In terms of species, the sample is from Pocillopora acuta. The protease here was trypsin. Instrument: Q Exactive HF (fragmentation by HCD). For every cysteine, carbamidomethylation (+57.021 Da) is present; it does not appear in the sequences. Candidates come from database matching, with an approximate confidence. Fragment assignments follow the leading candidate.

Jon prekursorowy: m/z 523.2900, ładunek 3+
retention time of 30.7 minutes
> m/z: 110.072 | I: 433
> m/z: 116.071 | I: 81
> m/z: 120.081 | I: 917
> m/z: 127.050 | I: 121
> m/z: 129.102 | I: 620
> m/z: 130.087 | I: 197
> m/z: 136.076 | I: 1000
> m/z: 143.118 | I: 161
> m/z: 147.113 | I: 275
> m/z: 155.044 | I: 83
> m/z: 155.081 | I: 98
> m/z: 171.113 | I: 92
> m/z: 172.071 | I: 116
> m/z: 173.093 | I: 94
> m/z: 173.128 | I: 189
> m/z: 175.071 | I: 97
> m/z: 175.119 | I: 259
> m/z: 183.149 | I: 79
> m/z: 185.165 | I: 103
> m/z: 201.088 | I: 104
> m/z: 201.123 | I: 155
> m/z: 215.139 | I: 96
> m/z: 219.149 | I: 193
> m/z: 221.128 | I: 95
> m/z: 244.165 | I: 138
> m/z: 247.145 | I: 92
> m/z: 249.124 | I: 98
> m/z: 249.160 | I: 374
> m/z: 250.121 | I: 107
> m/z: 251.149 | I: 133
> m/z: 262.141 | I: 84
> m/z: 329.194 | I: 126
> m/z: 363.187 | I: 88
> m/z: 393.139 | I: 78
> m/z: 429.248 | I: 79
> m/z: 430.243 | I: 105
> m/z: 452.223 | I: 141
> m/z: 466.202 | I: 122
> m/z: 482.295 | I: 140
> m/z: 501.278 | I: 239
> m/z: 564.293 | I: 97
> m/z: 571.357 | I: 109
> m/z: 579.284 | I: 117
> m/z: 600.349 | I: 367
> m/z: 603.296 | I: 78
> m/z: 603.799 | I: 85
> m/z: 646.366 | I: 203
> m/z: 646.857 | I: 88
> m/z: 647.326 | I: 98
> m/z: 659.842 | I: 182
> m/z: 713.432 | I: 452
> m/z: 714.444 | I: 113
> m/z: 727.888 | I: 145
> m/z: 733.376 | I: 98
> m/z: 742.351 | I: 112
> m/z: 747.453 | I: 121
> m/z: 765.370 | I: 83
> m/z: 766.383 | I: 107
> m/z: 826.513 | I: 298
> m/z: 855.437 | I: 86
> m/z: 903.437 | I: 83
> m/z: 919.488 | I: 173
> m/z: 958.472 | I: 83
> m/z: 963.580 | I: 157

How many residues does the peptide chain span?
The peptide is 14 residues long.

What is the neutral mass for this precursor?
The m/z less the proton mass (1.00728), all multiplied by 3, is 1566.848 Da.

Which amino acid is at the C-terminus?
That is arginine (R).

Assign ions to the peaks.
  175.119 y1 +R
  329.194 y3 +PG
  430.243 y4 +T
  501.278 y5 +A
  600.349 y6 +V
  713.432 y7 +I
  826.513 y8 +L
  963.580 y9 +H
  482.295 y9^2
  646.366 y12^2 +NDV
  727.888 y13^2 +Y
  742.351 b6
  855.437 b7 +L
  249.160 a2
  393.139 YND internal
  466.202 NDVH internal
  110.072 Imm-H
  136.076 Imm-Y

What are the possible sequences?
#1 LYNDVHLIVATPGR (confidence 0.99)

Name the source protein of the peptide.
RNA helicase (pdam_00001357, A0A3M6TLA9, Pocillopora damicornis), residues 163 to 176; number of other genes with the same peptide: 1.

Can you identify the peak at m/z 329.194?
The peak at m/z 329.194 is assigned to y3, which represents the last 3 residues (PGR), charge 1+.

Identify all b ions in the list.
b6 and b7.

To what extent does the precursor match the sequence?
Theoretical m/z 523.2912; mass error -2.3 ppm.